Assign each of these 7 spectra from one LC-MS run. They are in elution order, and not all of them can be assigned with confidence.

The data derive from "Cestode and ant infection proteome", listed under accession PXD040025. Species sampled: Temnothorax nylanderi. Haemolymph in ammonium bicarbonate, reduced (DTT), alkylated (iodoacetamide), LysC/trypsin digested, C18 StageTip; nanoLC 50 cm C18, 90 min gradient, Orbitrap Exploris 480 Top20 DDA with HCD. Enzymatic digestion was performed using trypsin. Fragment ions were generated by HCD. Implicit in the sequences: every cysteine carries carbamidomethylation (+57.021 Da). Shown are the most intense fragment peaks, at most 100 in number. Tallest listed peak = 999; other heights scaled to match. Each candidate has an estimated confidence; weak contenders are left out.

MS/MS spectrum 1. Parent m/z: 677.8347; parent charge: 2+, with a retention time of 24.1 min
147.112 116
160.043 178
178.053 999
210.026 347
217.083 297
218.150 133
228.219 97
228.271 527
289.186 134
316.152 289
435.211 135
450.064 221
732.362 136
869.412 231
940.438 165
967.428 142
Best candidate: SEVVAHDNDVAAK
Confidence: firm, 99%
Molecular formula: C56H91N17O22
Explained intensity: 43%
Cleavages seen: 9 of 12
Order not shown by the fragments: S1-E2, D7-D9
Peak annotations:
ion	m/z
b2	217.083
b3	316.152
y8	869.412
y9	940.438
b9	967.428
y7	732.362
y8^2	435.211
y3	289.186
y2	218.150
y1	147.112

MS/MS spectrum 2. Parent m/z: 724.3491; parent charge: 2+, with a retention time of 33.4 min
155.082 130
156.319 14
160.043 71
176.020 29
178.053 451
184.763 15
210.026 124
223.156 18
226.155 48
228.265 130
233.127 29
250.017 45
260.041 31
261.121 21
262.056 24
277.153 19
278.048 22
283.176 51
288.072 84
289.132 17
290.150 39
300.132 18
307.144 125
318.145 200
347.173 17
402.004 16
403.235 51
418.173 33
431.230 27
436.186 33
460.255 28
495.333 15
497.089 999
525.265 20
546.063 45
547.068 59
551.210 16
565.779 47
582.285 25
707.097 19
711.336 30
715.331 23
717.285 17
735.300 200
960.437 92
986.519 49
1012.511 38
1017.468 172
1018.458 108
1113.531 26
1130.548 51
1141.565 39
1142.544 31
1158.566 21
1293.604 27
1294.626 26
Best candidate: GPYLGPKPSDECK
Confidence: firm, 99%
Molecular formula: C63H98N16O21S
Explained intensity: 35%
Cleavages seen: 8 of 12
Order not shown by the fragments: G1-P2, P6-K7, P8-S9, C12-K13
Peak annotations:
ion	m/z
b3	318.145
y6	735.300
y9	1017.468
b2	155.082
y2	307.144
y8	960.437
y10	1130.548
int GPK	283.176
a4	403.235
y10^2	565.779
a3	290.150
b11	1141.565
b10	1012.511
y3-H2O	418.173
y3	436.186
y11	1293.604
b4	431.230
y10-NH3	1113.531
int PKPSD	525.265
b3-H2O	300.132
y6-H2O	717.285
y2-H2O	289.132
y4	551.210

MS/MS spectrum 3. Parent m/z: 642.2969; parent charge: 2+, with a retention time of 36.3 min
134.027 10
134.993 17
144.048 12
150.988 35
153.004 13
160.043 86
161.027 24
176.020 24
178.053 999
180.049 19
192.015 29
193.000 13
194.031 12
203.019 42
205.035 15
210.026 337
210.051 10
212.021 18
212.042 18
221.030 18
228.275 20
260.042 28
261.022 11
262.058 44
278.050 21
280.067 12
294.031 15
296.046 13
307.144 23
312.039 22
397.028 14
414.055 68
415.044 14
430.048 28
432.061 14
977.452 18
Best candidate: RTSWPYGECK
Confidence: tentative, 60%
Other contenders: other [tentative, 40%]
Peak annotations:
ion	m/z
y2	307.144
b8	977.452

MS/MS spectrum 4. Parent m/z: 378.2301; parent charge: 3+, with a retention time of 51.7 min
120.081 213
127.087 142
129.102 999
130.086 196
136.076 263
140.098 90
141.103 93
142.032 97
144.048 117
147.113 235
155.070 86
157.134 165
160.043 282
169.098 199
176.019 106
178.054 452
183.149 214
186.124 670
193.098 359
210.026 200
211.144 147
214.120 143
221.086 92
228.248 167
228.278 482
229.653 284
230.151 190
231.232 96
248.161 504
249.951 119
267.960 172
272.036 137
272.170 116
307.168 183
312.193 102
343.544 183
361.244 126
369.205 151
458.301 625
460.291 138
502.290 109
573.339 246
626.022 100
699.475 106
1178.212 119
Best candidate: NVGYKIPITK
Confidence: firm, 99%
Molecular formula: C53H89N13O14
Explained intensity: 46%
Cleavages seen: 6 of 9
Order not shown by the fragments: N1-V2, G3-Y4, K5-I6
Peak annotations:
ion	m/z
y1-H2O	129.102
a2	186.124
y4	458.301
y2	248.161
y4^2	229.653
immonium Y	136.076
y1	147.113
y1-NH3	130.086
y2-H2O	230.151
b2	214.120
y8^2	460.291
y3	361.244
y6	699.475
int PIT	312.193

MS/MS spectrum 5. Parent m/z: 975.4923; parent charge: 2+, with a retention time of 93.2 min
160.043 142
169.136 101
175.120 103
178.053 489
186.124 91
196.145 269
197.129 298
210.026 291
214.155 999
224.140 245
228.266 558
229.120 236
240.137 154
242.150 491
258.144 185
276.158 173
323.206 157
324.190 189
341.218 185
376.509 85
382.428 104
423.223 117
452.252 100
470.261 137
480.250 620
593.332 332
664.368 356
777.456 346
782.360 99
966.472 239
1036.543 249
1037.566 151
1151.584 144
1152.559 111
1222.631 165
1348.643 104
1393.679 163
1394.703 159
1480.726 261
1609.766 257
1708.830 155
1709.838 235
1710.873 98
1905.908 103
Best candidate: QIVESGNADCVLALGFEK
Confidence: good, 90%
Molecular formula: C84H136N22O29S
Explained intensity: 67%
Cleavages seen: 13 of 17
Order not shown by the fragments: Q1-I2, G6-N7, C10-V11, E17-K18
Peak annotations:
ion	m/z
a2	214.155
y4	480.250
b2	242.150
y6	664.368
y7	777.456
y5	593.332
y14	1480.726
y15	1609.766
y9	1036.543
b2-H2O	224.140
precursor-H2O^2	966.472
int VE	229.120
y16 M+1	1709.838
b3-NH3	324.190
y2-H2O	258.144
b3	341.218
y2	276.158
y11	1222.631
y13	1393.679
b3-H2O	323.206
y16	1708.830
y10	1151.584
b4	470.261
y3	423.223
b4-H2O	452.252
b8-NH3	782.360

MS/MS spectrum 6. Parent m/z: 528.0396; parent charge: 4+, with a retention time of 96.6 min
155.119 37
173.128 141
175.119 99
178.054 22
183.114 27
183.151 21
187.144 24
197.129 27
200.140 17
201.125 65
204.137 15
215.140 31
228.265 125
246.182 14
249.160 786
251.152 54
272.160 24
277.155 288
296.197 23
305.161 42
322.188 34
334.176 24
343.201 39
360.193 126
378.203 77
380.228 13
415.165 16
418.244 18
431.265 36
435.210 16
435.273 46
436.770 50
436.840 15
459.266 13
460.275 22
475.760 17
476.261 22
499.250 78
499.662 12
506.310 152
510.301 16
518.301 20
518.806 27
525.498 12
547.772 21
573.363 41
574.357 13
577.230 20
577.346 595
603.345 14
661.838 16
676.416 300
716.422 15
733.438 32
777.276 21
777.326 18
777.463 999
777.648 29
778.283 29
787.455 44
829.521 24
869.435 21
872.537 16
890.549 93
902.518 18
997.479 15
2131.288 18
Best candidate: LHFAREDQPIDTLLDVVK
Confidence: good, 90%
Molecular formula: C95H153N25O29
Explained intensity: 9%
Cleavages seen: 10 of 17
Order not shown by the fragments: L1-H2, F3-D7, T12-L13, V17-K18
Peak annotations:
ion	m/z
y3^2	173.128
b8^2	499.250
b2	251.152
y5	573.363
y4	460.275
b9^2	547.772
b7	869.435
y8	902.518
b7^2	435.210
b11^2	661.838
b8	997.479
y2	246.182
Another precursor seems to contribute: YLTVAAIFR (2+, m/z 527.31): y1 175.119, b2 277.155, y2 322.188, b3 378.203, y3 435.273, y4 506.310, y5 577.346, y6 676.416, y7 777.463, y8 890.549

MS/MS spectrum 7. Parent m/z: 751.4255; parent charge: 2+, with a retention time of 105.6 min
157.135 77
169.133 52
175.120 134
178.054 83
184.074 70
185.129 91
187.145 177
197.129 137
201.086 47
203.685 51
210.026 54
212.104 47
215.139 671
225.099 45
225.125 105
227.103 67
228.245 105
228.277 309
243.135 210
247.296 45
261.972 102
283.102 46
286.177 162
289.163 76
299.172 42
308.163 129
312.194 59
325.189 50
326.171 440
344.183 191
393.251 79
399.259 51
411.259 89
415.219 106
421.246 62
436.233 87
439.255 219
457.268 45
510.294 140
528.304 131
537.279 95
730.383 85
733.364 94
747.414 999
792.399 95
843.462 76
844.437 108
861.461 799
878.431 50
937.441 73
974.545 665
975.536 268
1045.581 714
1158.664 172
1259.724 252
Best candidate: EITLALNPLTFNR
Confidence: firm, 99%
Molecular formula: C68H112N18O20
Explained intensity: 72%
Cleavages seen: 10 of 12
Order not shown by the fragments: E1-I2, P8-L9
Peak annotations:
ion	m/z
y6	747.414
y7	861.461
y9	1045.581
a2	215.139
y8	974.545
b3-H2O	326.171
y11	1259.724
b4-H2O	439.255
b2	243.135
b3	344.183
y10	1158.664
int TLA	286.177
b5-H2O	510.294
y1	175.120
b5	528.304
y7-NH3	844.437
b2-H2O	225.125
y4	537.279
int LA	185.129
y3	436.233
int LA-CO	157.135
y2	289.163
int PLT	312.194
int ITLA	399.259
int LNP	325.189
int NP	212.104
b4	457.268
int ALN	299.172